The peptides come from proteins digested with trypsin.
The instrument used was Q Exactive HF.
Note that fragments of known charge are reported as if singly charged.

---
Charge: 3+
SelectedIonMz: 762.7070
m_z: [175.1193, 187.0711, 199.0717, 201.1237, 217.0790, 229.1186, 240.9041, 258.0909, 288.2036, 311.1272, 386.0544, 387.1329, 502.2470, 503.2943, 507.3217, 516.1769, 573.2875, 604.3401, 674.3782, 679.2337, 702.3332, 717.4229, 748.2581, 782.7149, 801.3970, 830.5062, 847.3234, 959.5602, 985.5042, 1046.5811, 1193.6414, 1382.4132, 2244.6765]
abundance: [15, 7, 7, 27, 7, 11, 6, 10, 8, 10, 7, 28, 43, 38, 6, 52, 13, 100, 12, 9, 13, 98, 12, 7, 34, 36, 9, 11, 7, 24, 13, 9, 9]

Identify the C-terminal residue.
R, arginine.

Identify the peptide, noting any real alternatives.
#1 EVPC[+57.0215]EEYSVFSEILTSQIR (0.99)

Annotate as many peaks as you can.
mz,ion
175.1193,y1
201.1237,a2
229.1186,b2
258.0909,internal PC[+57.0215]
288.2036,y2
387.1329,internal PC[+57.0215]E
503.2943,y4
516.1769,internal PC[+57.0215]EE
604.3401,y5
717.4229,y6
830.5062,y7
959.5602,y8
1046.5811,y9
1193.6414,y10